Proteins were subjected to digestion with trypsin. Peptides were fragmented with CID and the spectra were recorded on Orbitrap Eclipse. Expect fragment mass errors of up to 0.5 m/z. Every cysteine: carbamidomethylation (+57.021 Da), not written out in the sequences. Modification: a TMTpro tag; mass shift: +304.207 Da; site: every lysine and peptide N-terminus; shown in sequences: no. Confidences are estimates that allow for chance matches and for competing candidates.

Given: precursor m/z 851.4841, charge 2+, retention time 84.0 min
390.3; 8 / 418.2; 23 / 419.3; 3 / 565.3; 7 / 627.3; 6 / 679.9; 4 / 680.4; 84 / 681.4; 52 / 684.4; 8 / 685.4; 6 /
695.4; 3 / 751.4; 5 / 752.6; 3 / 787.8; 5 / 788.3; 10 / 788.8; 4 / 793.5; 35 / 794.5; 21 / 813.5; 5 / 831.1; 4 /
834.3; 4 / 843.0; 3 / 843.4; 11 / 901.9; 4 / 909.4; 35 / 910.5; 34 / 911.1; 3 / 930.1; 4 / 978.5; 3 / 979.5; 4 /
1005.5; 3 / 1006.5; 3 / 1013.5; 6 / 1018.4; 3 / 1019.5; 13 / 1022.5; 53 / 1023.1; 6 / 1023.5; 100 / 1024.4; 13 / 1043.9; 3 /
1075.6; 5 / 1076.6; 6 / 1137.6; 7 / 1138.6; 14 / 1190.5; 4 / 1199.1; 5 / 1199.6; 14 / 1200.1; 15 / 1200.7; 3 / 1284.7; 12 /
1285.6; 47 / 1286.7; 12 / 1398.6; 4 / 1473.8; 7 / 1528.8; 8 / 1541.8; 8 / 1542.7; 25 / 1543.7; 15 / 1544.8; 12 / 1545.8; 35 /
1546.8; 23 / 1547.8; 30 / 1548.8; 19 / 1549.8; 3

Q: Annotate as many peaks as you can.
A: y5 at 627.3, y6 +G at 684.4, y8 +PQ at 909.4, y9 +L at 1022.5, y10 +D at 1137.6, y11 +F at 1284.7, b1 +L at 418.2, b2 +F at 565.3, b3 +D at 680.4, b4 +L at 793.5, b6 +PQ at 1018.4, b7 +G at 1075.6, b9 +PI at 1285.6, y9-NH3 at 1005.5, a1 at 390.3, precursor-NH3++ at 843.4, b1 M+1 at 419.3, b4 M+1 at 794.5, b9 M+1 at 1286.7

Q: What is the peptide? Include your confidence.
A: LFDLPQGPINQR, 0.99

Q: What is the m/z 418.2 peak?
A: For m/z 418.2, the assignment is b1: the first residue (L), charge 1+.

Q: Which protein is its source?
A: NADH-quinone oxidoreductase subunit D (nuoD, A0A291QD97), residues 297 to 308.

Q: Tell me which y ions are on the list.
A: y5, y6, y8, y9, y10 and y11.